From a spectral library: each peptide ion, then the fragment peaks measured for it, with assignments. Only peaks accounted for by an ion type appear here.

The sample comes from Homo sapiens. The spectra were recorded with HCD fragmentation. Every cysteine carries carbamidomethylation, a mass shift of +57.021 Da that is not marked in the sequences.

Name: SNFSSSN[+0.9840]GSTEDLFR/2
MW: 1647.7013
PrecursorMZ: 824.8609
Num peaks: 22
120.081 334 Imm-F
157.061 170 internal-SS-H2O
175.071 48 internal-SS
175.119 194 y1
185.056 68 b2-NH3
202.082 999 b2
203.067 45 internal-SN[+0.9840]
207.113 59 internal-FS-CO
235.107 56 internal-FS
322.186 54 y2
332.124 54 b3-NH3
349.150 288 b3
435.273 221 y3
550.298 150 y4
679.344 54 y5
780.390 148 y6
867.423 189 y7
924.444 616 y8
1039.469 498 y9
1126.500 500 y10
1213.538 499 y11
1300.568 445 y12
Assignment confidence: 0.99

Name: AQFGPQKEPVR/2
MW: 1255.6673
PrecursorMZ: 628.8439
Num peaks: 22
120.081 54 Imm-F
175.120 270 y1
183.077 340 b2-NH3
200.104 843 b2
226.120 106 internal-PQ
347.174 45 b3
354.215 55 y3-NH3
371.242 649 y3
427.250 347 y7^2
430.211 42 internal-QFGP
455.761 489 y8^2
500.284 318 y4
529.296 962 y9^2
584.813 246 y10-NH3^2
593.319 48 y10^2
620.333 58 prec-NH3^2
853.493 586 y7
869.429 47 b8-NH3
886.444 140 b8
910.517 776 y8
1057.587 999 y9
1082.576 53 b10
Assignment confidence: 0.99